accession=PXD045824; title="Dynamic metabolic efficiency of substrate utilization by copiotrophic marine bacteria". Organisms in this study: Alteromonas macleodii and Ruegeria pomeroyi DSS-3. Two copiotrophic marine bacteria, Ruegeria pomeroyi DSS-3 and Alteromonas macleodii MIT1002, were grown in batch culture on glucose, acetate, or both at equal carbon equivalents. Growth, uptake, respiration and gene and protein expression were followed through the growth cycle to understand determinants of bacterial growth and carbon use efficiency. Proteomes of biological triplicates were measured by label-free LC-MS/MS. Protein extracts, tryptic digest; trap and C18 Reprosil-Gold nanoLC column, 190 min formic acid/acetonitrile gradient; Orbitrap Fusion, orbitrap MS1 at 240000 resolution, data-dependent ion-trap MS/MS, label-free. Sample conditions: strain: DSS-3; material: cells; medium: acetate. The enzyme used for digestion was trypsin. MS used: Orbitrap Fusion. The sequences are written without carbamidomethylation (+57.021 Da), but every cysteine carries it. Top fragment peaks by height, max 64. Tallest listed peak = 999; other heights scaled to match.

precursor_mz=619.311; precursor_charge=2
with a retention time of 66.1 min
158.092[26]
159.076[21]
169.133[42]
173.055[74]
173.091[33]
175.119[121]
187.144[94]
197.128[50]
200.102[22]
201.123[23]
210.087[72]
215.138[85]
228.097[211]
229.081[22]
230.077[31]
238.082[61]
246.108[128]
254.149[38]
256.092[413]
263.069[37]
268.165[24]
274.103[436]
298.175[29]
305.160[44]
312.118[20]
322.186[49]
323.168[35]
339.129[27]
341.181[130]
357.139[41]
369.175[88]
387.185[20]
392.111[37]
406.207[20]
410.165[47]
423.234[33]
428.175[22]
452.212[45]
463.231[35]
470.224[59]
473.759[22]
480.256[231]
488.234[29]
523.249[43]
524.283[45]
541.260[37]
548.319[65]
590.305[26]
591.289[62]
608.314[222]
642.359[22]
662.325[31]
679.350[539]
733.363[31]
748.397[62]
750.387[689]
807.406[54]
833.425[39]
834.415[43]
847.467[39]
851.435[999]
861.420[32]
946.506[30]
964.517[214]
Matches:
1. DGTLTAAQGTFR, probability 99%
Modifications: none | Theoretical neutral mass: 1236.6099 Da | Bonds covered: 10 of 11 | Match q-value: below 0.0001 | Protein: Xanthine dehydrogenase family protein, large subunit (SPOA0414, Q5LKG7) | Protein's organism: Ruegeria pomeroyi | Precursor neutral mass: 1236.607 Da | Order not shown by the fragments: D1-G2
Peak assignments:
y1-17	158.09
GT internal	159.08
b2	173.06
TA internal	173.09
y1	175.12
TL-28 internal	187.14
TL-18 internal	197.13
AQ internal	200.10
TL internal	215.14
a3	246.11
b3-18	256.09
b3	274.10
y2-17	305.16
y2	322.19
b4-18	369.18
b4	387.19
y3-17	406.21
y3	423.23
y4-17	463.23
b5-18	470.22
y9-18^2+	473.76
y4	480.26
b5	488.23
y10-18^2+	524.28
b6-18	541.26
y5-18	590.31
y5-17	591.29
y5	608.31
y6-17	662.33
y6	679.35
y7-17	733.36
y7	750.39
y8-18	833.43
y8-17	834.42
y8	851.44
y9-18	946.51
y9	964.52